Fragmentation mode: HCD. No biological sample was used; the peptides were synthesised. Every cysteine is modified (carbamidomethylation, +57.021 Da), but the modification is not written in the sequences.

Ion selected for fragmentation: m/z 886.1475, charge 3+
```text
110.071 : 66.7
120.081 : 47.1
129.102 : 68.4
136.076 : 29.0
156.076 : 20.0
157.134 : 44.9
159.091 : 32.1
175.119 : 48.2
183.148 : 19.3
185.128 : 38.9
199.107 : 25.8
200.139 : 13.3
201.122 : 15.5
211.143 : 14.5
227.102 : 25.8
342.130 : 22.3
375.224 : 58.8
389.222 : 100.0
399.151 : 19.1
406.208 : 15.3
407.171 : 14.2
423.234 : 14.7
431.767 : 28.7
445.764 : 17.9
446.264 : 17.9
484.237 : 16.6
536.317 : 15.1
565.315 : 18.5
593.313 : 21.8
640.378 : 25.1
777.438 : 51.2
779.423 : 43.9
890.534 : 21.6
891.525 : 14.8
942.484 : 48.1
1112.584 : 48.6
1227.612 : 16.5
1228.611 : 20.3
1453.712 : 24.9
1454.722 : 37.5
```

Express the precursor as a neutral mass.
2655.421 Da, the result of (m/z minus 1.00728) times 3.

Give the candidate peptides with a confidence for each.
LAAKQGAHIIVTPEDGIYGWIFTR
Chance of being right: 99%

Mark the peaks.
175.119 (y1) | 423.234 (y3) | 536.317 (y4) | 779.423 (y6) | 942.484 (y7) | 1112.584 (y9) | 1227.612 (y10) | 1453.712 (y12) | 185.128 (b2) | 640.378 (b7) | 777.438 (b8) | 389.222 (b8(2+)) | 445.764 (b9(2+)) | 406.208 (y3-17) | 157.134 (a2) | 199.107 (internal-TP) | 200.139 (internal-AK) | 201.122 (internal-VT) | 227.102 (internal-PE) | 342.130 (internal-PED) | 399.151 (internal-PEDG) | 407.171 (internal-YGW) | 110.071 (immonium H) | 120.081 (immonium F) | 136.076 (immonium Y) | 159.091 (immonium W) | 446.264 (b9(2+) M+1) | 1228.611 (y10 M+1) | 1454.722 (y12 M+1)

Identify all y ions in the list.
y1, y3, y4, y6, y7, y9, y10 and y12.

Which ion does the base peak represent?
Peak at m/z 389.222, assigned b8(2+): the first 8 residues (LAAKQGAH), charge 2+.